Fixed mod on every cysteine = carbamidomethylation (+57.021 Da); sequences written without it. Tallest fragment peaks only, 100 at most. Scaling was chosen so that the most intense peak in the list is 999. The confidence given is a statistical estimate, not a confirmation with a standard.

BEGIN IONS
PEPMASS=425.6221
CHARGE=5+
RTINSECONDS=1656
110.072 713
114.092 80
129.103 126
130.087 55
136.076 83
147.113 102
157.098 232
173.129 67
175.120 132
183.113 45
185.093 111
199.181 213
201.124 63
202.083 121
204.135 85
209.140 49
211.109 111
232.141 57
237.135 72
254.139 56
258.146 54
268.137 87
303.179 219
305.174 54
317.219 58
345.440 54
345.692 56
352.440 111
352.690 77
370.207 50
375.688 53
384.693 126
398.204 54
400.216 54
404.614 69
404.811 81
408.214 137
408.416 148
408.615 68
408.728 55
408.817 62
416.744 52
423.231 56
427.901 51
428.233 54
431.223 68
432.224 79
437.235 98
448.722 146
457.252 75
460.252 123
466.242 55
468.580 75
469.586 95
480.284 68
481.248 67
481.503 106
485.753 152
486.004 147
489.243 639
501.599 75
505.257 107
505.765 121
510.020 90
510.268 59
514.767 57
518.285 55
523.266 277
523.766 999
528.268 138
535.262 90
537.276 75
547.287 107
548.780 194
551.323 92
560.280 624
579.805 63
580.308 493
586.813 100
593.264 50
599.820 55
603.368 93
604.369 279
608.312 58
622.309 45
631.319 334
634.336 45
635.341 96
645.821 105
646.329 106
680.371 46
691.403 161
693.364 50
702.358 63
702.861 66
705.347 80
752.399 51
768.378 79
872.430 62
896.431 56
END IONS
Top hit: SPSNVHVIGHSLGAHAAGEAGR
Chance of being right: 99%
Mods: none
Formula: C89H142N32O29
Theoretical neutral mass: 2123.0620 Da
Error: +5.7 ppm
Bonds covered: 17 of 21
Protein: Pancreatic triacylglycerol lipase (PNLIP, P16233)
Position in protein: 159-180
Organism: Homo sapiens
Order taken from the database: S3-N4, G9-H10, S11-L12, G13-A14
Fragment ions: 110.072 imm H, 157.098 a2, 173.129 internal-SL-CO, 175.120 y1, 183.113 internal-SL-H2O, 185.093 b2, 201.124 internal-SL, 202.083 internal-SN, 209.140 internal-VH-CO, 232.141 y2, 237.135 internal-VH, 258.146 internal-SLG, 303.179 y3, 375.688 y8-H2O^2, 384.693 y8^2, 398.204 internal-PSNV, 408.214 y21^5, 408.416 y21^5 isotope, 408.615 y21^5 2nd isotope, 408.728 b8-H2O^2, 408.817 y21^5 3rd isotope, 432.224 y4, 437.235 b9-H2O^2, 448.722 y10^2, 468.580 y15^3, 489.243 y5, 501.599 y16^3, 505.765 b10-H2O^2, 514.767 b10^2, 535.262 internal-PSNVH, 547.287 y17^3, 548.780 y12^2, 560.280 y6, 580.308 y18^3, 631.319 y7, 634.336 b13-H2O^2, 645.821 y14^2, 646.329 y14^2 isotope, 693.364 y15-H2O^2, 702.358 y15^2, 702.861 y15^2 isotope, 768.378 y8, 896.431 y10

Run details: The sample analysed here came from Homo sapiens. The method of fragmentation was HCD.